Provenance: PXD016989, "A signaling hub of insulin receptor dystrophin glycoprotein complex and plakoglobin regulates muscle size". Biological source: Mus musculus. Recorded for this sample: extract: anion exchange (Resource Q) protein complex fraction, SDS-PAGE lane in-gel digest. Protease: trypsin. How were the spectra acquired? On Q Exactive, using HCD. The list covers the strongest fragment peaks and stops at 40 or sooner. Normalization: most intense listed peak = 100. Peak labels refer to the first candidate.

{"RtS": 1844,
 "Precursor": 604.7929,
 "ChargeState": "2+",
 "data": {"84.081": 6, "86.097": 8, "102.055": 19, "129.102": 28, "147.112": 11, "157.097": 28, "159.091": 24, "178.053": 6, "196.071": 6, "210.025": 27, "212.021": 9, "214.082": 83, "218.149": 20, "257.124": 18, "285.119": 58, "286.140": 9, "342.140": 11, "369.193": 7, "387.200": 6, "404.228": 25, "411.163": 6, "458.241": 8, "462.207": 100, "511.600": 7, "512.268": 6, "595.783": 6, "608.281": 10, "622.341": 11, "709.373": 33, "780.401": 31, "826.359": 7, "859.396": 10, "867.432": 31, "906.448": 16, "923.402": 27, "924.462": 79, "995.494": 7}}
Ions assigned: K-NH3 immonium at 84.081 | L/I immonium at 86.097 | y1-H2O at 129.102 | y1 at 147.112 | b2-H2O at 196.071 | b2 at 214.082 | a3 at 257.124 | b3 at 285.119 | b4 at 342.140 | b5-H2O at 411.163 | precursor-H2O++ at 595.783 | y6 at 622.341 | y7 at 709.373 | y8 at 780.401 | y9 at 867.432 | y10-H2O at 906.448 | y10 at 924.462 | y11 at 995.494
Top hit: (fo)-NAAGSASSSTSLK, 85%; or another sequence or form, 15%
Calculated mass: 1207.5681 Da | Mass error: +2.6 ppm | Backbone bonds with an ion: 7 of 12 | Source protein: Titin (Ttn, A2ASS6) | Residues: 8270-8282 | Observed mass: 1207.571 Da | Order not fixed by the main ion series: N1-A2, S8-L12